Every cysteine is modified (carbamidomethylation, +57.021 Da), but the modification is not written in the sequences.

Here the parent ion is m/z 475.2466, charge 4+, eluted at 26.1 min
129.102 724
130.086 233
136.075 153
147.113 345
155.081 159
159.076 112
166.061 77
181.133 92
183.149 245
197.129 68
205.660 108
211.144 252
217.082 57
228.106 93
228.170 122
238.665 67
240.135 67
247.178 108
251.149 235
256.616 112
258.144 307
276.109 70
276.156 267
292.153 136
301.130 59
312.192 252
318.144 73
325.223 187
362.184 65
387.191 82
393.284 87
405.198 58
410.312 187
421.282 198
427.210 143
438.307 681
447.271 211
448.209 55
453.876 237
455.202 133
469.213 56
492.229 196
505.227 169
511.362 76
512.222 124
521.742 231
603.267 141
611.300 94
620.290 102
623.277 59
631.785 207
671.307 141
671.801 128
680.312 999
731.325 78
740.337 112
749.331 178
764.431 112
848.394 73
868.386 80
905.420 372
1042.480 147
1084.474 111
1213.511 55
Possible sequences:
1) KVPLTPGYHGVEQSEEK 99%
Theoretical neutral mass: 1896.9581 Da; Mass error: -0.4 ppm; Explained intensity: 72%; From protein: Biotin carboxylase (lpg1829, Q5ZUG9); Location: 150-166; Measured neutral mass: 1896.957 Da; Cleavage: one end was not made by the enzyme; Residues whose order the peaks leave open: K1-V2, G7-Y8
Fragment annotation: y_1 at 147.113; y_2 at 276.156; y_3 at 405.198; y_4 at 492.229; y_5 at 620.290; y_6 at 749.331; y_7 at 848.394; y_8 at 905.420; y_9 at 1042.480; y_9^2 at 521.742; y_11^2 at 631.785; y_12^2 at 680.312; y_12^3 at 453.876; b_2 at 228.170; b_3 at 325.223; b_4 at 438.307; y_1-18 at 129.102; y_1-17 at 130.086; y_2-18 at 258.144; y_3-18 at 387.191; y_6-18 at 731.325; y_11-17^2 at 623.277; y_12-18^2 at 671.307; y_12-17^2 at 671.801; b_2-17 at 211.144; b_4-17 at 421.282; a_4 at 410.312; internal-PG at 155.081; internal-VP at 197.129; internal-SE at 217.082; internal-YH at 301.130; internal-PLT at 312.192; internal-PGY at 318.144; internal-PGYH at 455.202; internal-PGYHG at 512.222; immonium Y at 136.075

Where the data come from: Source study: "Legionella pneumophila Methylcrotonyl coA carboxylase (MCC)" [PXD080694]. The study covers Legionella pneumophila subsp. pneumophila and Legionella pneumophila subsp. pneumophila str. Philadelphia 1. Sample conditions: strain: Philadelphia 1 (ATCC 33152); extract: StrepXT affinity purification, SDS-PAGE gel band. The sample was digested using trypsin. Acquisition instrument: Orbitrap Exploris 240.